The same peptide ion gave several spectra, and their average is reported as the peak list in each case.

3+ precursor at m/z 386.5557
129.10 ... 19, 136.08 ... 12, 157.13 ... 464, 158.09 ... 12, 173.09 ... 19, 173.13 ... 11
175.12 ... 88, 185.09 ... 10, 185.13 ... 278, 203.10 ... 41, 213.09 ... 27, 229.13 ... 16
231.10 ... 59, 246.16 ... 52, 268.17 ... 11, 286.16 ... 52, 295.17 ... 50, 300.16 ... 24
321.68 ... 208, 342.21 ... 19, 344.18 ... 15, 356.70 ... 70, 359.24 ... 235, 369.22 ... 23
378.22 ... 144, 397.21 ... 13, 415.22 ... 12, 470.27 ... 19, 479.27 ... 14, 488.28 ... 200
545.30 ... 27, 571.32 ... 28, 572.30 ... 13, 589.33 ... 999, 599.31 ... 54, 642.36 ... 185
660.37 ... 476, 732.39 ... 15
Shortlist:
  LSPKESEVLR | high
PTMs: none
Elemental formula: C50H88N14O17
Calculated monoisotopic mass: 1156.6452 Da
Share of listed intensity explained: 4%
Organism: Escherichia coli
Order taken from the database: L1-S2, P3-K4, E5-L9
Fragment ions:
158.09  y1-NH3
173.13  a2
175.12  y1
470.27  y8-H2O^2
479.27  y8^2
732.39  y6

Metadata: Sample organism: Escherichia coli. The method of fragmentation was HCD.